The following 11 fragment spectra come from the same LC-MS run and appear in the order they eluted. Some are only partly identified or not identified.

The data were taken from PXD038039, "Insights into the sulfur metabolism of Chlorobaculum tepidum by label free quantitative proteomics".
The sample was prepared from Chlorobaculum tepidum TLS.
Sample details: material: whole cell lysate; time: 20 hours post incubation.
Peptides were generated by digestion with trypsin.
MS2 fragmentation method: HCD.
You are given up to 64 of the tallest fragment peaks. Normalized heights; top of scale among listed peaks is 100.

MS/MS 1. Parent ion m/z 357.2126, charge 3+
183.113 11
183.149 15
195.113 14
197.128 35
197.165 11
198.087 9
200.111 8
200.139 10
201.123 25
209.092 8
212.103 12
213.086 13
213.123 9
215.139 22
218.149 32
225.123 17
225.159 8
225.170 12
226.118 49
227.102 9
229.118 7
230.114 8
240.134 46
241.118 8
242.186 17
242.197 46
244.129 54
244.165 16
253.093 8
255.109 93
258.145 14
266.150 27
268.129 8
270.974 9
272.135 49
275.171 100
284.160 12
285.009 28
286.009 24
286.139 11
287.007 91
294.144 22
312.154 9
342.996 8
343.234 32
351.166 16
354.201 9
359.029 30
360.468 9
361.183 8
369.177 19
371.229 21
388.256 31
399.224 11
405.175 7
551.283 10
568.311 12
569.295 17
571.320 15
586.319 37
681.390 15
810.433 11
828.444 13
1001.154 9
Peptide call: IKEIES[Dehydrated]IGAK
Confidence: uncertain, 50%
Could also be: IKEIE[Dehydrated]SIGAK (uncertain, 40%)
Localization is not certain.
Species: Chlorobaculum tepidum
Measured neutral mass: 1068.616 Da
Peak labels under the best match:
y2	218.149
y3	275.171
y4	388.256
y6	586.319
y8	828.444
b2	242.186
b3	371.229
y2-H2O	200.139
y2-NH3	201.123
y3-NH3	258.145
y6-H2O	568.311
y6-NH3	569.295
y7-H2O	681.390
y8-H2O	810.433
b2-NH3	225.159
b3-NH3	354.201
a3	343.234
internal S[Dehydrated]IG	240.134
internal IES[Dehydrated]-H2O	294.144
internal IES[Dehydrated]	312.154
internal ES[Dehydrated]IG	369.177

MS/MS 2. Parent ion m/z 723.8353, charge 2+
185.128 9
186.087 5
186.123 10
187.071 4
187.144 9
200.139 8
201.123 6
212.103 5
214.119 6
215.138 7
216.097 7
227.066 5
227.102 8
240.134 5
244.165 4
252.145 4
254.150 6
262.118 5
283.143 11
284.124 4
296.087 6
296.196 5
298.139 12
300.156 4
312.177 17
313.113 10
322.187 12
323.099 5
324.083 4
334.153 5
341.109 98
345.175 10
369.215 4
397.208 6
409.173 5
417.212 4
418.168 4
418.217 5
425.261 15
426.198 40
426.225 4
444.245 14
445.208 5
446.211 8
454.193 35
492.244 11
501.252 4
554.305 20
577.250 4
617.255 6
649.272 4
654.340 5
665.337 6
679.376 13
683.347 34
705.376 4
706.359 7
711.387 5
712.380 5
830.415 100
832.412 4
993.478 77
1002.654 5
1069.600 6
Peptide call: [Glu->pyro-Glu]-EDNLYFEEIHR
Confidence: favoured, 75%
Could also be: none close
Measured neutral mass: 1445.656 Da
Peak labels:
y2	312.177
y3	425.261
y4	554.305
y5	683.347
y6	830.415
y7	993.478
b2	227.066
b3	341.109
b4	454.193
b5	617.255
y5-H2O	665.337
b3-H2O	323.099
b3-NH3	324.083
a3	313.113
a4	426.198

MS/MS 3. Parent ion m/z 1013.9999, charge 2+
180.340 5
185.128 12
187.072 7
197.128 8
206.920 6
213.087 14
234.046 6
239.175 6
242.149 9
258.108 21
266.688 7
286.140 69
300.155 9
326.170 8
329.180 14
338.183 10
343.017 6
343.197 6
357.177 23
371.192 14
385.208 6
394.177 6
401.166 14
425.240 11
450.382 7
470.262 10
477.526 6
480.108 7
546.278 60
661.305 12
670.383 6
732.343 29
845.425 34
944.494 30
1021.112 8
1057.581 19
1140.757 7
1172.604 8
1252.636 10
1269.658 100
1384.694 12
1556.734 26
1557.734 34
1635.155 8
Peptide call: VADALGDDPDIVIADAHYR at M+1
Confidence: secure, 99%
Could also be: none close
Molecular formula: C88H136N24O31
Calculated mass: 2024.9803 Da
Bond coverage: 13 of 18
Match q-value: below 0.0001
Species: Chlorobaculum tepidum
Measured neutral mass: 2025.985 Da (M+1 peak)
Peak labels:
y2	338.183
y4	546.278
y5	661.305
y6	732.343
y7	845.425
y8	944.494
y9	1057.581
y10	1172.604
y11	1269.658
y12	1384.694
y14	1556.734
b3	286.140
b4	357.177
b5	470.262
y11-NH3	1252.636
a4	329.180
internal AL	185.128
internal AD	187.072
internal DP	213.087
internal ALG	242.149
internal ADA	258.108
internal DAL	300.155
internal PDI	326.170
internal ADAL	371.192
internal LGDD	401.166
internal PDIV	425.240
y14 isotope	1557.734

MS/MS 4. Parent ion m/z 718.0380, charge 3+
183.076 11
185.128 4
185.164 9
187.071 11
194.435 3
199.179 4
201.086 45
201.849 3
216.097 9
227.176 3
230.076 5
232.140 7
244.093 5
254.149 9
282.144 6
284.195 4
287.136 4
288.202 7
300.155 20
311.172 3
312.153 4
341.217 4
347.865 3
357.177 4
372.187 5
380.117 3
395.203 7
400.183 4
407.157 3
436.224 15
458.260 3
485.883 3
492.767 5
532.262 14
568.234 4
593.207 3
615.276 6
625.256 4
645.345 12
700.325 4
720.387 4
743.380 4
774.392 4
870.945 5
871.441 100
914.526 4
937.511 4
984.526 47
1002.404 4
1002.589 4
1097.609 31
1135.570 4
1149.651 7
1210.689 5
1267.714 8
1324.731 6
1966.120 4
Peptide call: EAVIGGEGN[Deamidated]GGIILPELHYGR
Confidence: probable, 90%
Could also be: none close
Molecular formula: C95H150N26O31
Calculated mass: 2151.0960 Da
Bond coverage: 14 of 20
Species: Chlorobaculum tepidum
Measured neutral mass: 2151.092 Da
Peak labels:
y2	232.140
y3	395.203
y4	532.262
y5	645.345
y6	774.392
y7	871.441
y7^2+	436.224
y8	984.526
y8^2+	492.767
y9	1097.609
y10	1210.689
y11	1267.714
y12	1324.731
y13^2+	720.387
b2	201.086
b3	300.155
b2-H2O	183.076
b3-H2O	282.144
b18-NH3^2+	870.945
internal GE	187.071
internal II-CO	199.179
internal II	227.176
internal GN[Deamidated]G	230.076
internal GGE	244.093
internal AVI	284.195
internal AVIG	341.217
internal IGGE	357.177

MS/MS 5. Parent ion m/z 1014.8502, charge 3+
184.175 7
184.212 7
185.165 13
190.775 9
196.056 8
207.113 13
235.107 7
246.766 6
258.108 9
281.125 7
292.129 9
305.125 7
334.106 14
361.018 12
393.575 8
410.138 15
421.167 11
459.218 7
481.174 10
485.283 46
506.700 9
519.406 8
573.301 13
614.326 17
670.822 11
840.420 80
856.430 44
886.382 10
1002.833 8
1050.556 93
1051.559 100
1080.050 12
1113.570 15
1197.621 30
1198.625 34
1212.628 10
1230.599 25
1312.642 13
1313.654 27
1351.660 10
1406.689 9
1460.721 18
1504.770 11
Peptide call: VLQELADDNEGRVVYQ[Deamidated]VVSAPWPVSDR
Confidence: uncertain, 45%
Could also be: VLQELADDN[Deamidated]EGRVVYQVVSAPWPVSDR (outside chance, 35%); VLQELADDNEGRVVYQVVSAPWPVSDR at M+1 (outside chance, 5%)
Either deamidation, or the instrument picked a heavier isotope.
Species: Chlorobaculum tepidum
Measured neutral mass: 3041.529 Da
Peak labels under the best match:
y5	573.301
y7	856.430
y10	1113.570
y11	1212.628
y13	1504.770
y19^2+	1080.050
y22^2+	1230.599
y24^2+	1351.660
b12^2+	670.822
y4-NH3	459.218
y25-H2O^2+	1406.689
a2	185.165

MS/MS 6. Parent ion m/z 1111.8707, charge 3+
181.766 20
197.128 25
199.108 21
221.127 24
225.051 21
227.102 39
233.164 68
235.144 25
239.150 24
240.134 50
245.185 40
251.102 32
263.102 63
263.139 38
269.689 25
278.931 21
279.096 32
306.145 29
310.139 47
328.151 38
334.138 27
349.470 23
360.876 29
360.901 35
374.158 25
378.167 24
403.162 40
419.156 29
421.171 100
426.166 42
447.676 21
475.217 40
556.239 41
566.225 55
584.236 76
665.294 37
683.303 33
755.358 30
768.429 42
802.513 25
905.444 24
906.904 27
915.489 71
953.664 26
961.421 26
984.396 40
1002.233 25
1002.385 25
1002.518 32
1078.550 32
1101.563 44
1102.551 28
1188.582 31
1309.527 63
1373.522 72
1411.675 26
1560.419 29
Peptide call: SAFDYVAGENSDQKPVLASFKQDDPETFIL at M+2
Confidence: uncertain, 45%
Could also be: SAFDYVAGEN[Deamidated]SDQKPVLASFKQDDPETFIL at M+1 (outside chance, 10%)
Either deamidation, or the instrument picked a heavier isotope.
Measured neutral mass: 3332.590 Da (M+2 peak)
Peak labels under the best match:
y2	245.185
b3	306.145
b4	421.171
b5	584.236
b6	683.303
y10-NH3	1188.582
b4-H2O	403.162
b5-H2O	566.225
b6-H2O	665.294
a5	556.239
internal PET-H2O	310.139
internal PET	328.151
internal AFD	334.138
internal DYV	378.167
internal FDY	426.166
internal PETF	475.217

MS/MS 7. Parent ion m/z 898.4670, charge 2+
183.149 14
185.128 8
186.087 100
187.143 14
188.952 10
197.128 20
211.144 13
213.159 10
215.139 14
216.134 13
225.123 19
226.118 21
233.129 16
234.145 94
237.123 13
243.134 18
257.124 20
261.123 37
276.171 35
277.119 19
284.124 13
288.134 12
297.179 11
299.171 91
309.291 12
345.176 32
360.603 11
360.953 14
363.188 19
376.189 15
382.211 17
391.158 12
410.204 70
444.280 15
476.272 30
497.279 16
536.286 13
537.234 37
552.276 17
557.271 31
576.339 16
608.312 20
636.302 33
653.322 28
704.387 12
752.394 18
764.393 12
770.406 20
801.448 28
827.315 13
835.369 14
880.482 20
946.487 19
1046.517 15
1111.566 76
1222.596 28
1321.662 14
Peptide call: [Glu->pyro-Glu]-ELGQFKPYFEVLESK
Confidence: favoured, 65%
Could also be: none close
Measured neutral mass: 1794.919 Da
Peak labels:
y2	234.145
y3	363.188
y4	476.272
y6	704.387
y9	1111.566
b2	225.123
b4	410.204
b5	557.271
y2-H2O	216.134
y3-H2O	345.176
a2	197.128
a4	382.211
internal LGQ	299.171
internal FEV	376.189
internal FKPY	536.286
internal PYFE	537.234
internal PYFEV	636.302

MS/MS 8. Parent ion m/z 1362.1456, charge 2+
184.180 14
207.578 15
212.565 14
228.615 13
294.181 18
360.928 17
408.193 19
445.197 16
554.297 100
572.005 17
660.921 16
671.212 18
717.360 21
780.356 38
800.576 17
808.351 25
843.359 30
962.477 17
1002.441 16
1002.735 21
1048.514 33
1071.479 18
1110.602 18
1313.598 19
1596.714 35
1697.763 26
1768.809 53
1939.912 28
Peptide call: IFTAM[Oxidation]GFGIATGPELELDEYNFDR at M+1
Confidence: probable, 90%
Could also be: none close
Molecular formula: C123H180N28O40S
Calculated mass: 2721.2632 Da
Bond coverage: 6 of 23
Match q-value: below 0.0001
Species: Chlorobaculum tepidum
Measured neutral mass: 2722.277 Da (M+1 peak)
Peak labels:
y6	843.359
y8	1071.479
y10	1313.598
y13	1596.714
y14	1697.763
y15	1768.809

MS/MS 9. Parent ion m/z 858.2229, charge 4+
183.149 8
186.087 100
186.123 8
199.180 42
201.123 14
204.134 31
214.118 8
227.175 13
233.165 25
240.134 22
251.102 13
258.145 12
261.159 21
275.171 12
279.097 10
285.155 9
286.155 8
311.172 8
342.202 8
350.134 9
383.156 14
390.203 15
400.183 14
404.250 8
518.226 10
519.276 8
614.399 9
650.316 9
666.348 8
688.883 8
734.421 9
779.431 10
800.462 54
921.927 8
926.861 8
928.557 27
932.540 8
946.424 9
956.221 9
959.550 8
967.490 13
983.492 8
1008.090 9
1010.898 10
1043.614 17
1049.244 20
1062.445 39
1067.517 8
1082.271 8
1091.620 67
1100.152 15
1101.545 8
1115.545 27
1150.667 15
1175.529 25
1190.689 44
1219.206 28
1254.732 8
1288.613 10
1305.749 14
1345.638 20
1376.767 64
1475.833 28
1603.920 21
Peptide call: ANVDYASVTAHTIAGAIGIKVWVYKGEVLVQR at M+1
Confidence: secure, 99%
Could also be: none close
Molecular formula: C157H250N42O44
Calculated mass: 3427.8616 Da
Bond coverage: 19 of 31
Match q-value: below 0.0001
Species: Chlorobaculum tepidum
Measured neutral mass: 3428.862 Da (M+1 peak)
Peak labels:
y5	614.399
y7	800.462
y8	928.557
y9	1091.620
y10	1190.689
y11	1376.767
y11^2+	688.883
y12	1475.833
y13	1603.920
y18^2+	1008.090
y19^2+	1043.614
y20^2+	1100.152
y21^2+	1150.667
y22^2+	1219.206
y23^2+	1254.732
y26^3+	932.540
y27^3+	956.221
b2	186.087
b3	285.155
b4	400.183
y2-NH3	286.155
b4-NH3	383.156
internal KG	186.123
internal VT	201.123
internal NV	214.118
internal ASV-H2O	240.134
internal DY-CO	251.102
internal ASV	258.145
internal DY	279.097
internal EVL	342.202
internal DYA	350.134

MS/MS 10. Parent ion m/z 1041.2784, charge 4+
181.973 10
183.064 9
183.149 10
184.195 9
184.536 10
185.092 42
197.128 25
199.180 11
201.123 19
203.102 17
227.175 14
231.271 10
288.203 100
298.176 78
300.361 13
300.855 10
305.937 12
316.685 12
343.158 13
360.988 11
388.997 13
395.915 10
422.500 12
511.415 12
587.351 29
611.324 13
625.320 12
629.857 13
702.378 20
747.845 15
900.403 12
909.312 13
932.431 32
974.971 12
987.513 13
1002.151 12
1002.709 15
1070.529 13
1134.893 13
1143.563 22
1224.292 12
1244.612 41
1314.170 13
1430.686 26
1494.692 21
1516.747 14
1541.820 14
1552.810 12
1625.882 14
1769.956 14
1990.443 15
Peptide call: TTLLSMISGILRPNEGSVVVENQDIWTM[Oxidation]KDDDLADLR at M+1
Confidence: uncertain, 50%
Could also be: TTLLSMISGILRPNEGSVVVENQDIW[Oxidation]TMKDDDLADLR at M+1 (outside chance, 10%)
Localization is not certain.
Measured neutral mass: 4161.084 Da (M+1 peak)
Peak labels under the best match:
y2	288.203
y5	587.351
y6	702.378
y8	932.431
y12	1494.692
y12^2+	747.845
b2	203.102
y10-CH4SO	1143.563
y11-CH4SO	1244.612
y12-CH4SO	1430.686
b2-H2O	185.092
b3-H2O	298.176
internal VEN	343.158

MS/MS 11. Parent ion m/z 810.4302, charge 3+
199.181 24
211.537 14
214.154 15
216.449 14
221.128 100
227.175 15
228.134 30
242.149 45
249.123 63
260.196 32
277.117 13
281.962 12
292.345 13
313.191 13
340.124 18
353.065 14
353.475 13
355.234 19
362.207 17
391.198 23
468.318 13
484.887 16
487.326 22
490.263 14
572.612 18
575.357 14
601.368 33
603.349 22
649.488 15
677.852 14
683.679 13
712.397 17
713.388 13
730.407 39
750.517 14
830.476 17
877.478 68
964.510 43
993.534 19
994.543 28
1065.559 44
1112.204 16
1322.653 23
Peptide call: TFIQLLNYLGAETSFENNLLK at M+1
Confidence: secure, 99%
Could also be: none close
Molecular formula: C112H174N26O34
Calculated mass: 2427.2686 Da
Bond coverage: 14 of 20
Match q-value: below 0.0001
Species: Chlorobaculum tepidum
Measured neutral mass: 2428.269 Da (M+1 peak)
Peak labels:
y2	260.196
y4	487.326
y5	601.368
y6	730.407
y7	877.478
y8	964.510
y9	1065.559
y12	1322.653
b2	249.123
b3	362.207
b4	490.263
b5	603.349
b7	830.476
b8	993.534
y6-H2O	712.397
y6-NH3	713.388
a2	221.128
a5	575.357
internal LL-CO	199.181
internal IQ-CO	214.154
internal LL	227.175
internal LN	228.134
internal IQ	242.149
internal FE	277.117
internal IQL	355.234
internal LNY	391.198
internal IQLL	468.318
b8 isotope	994.543